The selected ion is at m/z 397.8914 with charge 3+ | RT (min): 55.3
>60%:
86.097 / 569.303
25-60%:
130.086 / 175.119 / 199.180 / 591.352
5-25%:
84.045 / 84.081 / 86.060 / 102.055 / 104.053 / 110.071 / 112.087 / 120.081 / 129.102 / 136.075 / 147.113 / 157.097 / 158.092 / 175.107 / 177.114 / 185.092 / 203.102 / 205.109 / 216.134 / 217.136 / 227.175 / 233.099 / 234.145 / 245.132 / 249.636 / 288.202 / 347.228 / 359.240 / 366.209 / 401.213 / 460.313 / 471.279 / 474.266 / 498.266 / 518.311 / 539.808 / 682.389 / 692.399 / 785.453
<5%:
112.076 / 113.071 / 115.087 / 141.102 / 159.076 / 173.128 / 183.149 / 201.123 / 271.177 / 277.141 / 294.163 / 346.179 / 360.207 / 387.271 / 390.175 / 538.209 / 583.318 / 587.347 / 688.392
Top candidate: [+42.0106]-AHRPTLDALR (confidence 85%)
Modifications: acetylation on the N-terminus
Molecular formula: C51H86N18O15
Cleavages seen: 9 of 9
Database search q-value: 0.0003
Species: Mus musculus
Order not fixed by the main ion series: none
Ions assigned: 86.060: a1, 86.097: imm(L/I), 110.071: imm(H), 112.087: imm(R-NH3), 158.092: y1-NH3, 175.119: y1, 271.177: y2-NH3, 288.202: y2, 359.240: y3, 360.207: y9 3+, 471.279: y8 2+, 474.266: y4, 539.808: y9 2+, 587.347: y5, 688.392: y6, 785.453: y7

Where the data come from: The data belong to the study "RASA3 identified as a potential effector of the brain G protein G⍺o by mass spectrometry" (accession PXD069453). Origin (species): Mus musculus. The digest was prepared with trypsin. Run on Q Exactive Plus, fragmented with HCD.